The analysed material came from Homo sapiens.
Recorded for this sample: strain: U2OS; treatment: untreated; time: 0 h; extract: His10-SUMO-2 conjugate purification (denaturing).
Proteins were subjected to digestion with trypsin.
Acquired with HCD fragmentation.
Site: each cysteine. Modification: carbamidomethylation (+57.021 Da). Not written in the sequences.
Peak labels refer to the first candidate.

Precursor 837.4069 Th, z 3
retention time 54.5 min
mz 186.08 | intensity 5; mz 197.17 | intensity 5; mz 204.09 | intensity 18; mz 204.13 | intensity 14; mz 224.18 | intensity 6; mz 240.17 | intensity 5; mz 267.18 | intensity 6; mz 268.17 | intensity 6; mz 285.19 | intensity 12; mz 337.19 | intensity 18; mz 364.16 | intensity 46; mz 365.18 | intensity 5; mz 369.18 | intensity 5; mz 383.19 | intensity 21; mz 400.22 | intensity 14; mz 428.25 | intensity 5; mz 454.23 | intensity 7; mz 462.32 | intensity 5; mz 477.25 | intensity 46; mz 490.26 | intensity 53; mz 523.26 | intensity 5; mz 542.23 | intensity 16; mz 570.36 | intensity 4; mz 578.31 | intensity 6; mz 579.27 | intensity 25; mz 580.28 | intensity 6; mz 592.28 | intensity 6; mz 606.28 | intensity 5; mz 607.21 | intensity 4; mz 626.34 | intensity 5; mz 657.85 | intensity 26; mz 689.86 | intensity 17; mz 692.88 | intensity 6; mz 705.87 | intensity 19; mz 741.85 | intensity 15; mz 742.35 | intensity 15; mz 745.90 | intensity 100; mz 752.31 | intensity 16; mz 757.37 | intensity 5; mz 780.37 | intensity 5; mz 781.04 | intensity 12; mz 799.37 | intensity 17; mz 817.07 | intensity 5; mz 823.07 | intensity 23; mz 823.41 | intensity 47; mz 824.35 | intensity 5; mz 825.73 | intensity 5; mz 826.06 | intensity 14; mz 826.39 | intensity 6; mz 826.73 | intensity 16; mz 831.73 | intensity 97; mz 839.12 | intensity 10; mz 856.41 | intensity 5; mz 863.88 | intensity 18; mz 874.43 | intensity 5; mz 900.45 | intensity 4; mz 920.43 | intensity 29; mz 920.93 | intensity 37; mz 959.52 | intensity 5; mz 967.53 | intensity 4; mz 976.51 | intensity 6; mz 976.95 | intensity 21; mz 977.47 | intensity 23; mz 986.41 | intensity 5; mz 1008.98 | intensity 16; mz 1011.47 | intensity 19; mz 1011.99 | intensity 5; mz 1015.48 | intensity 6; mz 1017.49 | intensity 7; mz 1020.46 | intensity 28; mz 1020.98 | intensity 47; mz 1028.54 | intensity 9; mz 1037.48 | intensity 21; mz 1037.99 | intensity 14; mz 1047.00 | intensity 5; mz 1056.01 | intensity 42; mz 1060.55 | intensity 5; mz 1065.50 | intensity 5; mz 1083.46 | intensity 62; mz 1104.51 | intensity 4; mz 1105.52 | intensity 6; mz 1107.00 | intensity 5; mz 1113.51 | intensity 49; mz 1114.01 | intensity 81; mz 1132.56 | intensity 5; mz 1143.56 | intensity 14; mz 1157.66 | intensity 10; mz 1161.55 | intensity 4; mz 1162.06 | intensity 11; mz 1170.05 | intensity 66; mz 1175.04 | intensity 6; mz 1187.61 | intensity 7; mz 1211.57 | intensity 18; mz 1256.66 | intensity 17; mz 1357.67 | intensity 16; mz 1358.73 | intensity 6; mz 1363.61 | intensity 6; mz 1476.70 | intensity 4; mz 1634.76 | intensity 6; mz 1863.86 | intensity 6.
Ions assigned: y2 (204.13) | y3 (364.16) | y4 (477.25) | y5 (592.28) | y6 (752.31) | y8 (986.41) | y9 (1083.46) | y9²⁺ (542.23) | y10 (1211.57) | y10²⁺ (606.28) | y12²⁺ (741.85) | y13²⁺ (799.37) | y14²⁺ (863.88) | y15²⁺ (920.43) | y16²⁺ (976.95) | y18²⁺ (1056.01) | y19²⁺ (1113.51) | y20²⁺ (1170.05) | b2 (285.19) | b3 (400.22) | b9 (1028.54) | b17²⁺ (1017.49) | y17-H2O²⁺ (1011.47) | y18-H2O²⁺ (1047.00) | y19-H2O²⁺ (1104.51) | y20-NH3²⁺ (1161.55) | b2-H2O (267.18) | b2-NH3 (268.17) | b3-NH3 (383.19) | b4-NH3 (454.23) | b12-NH3²⁺ (705.87) | b17-NH3²⁺ (1008.98) | b18-NH3²⁺ (1065.50) | precursor-NH3³⁺ (831.73) | y12²⁺ iso1 (742.35) | y15²⁺ iso1 (920.93) | y19²⁺ iso1 (1114.01) | y20-NH3²⁺ iso1 (1162.06)
Leading candidate: (+43.01)-KLDASILEDRDKPYACDICGK, confident, 99%
Elemental formula: C105H172N30O37S2 | Calculated mass: 2509.1941 Da | Precursor mass error: +1.9 ppm | Share of listed intensity explained: 53% | Bonds covered: 16 of 20 | From protein: Zinc finger protein ubi-d4 (DPF2, Q92785) | Position in protein: 196-216 | Organism: Homo sapiens | Observed mass: 2509.199 Da | Residues the ladder does not order: A4-S5, R10-D11, Y14-A15, G20-K21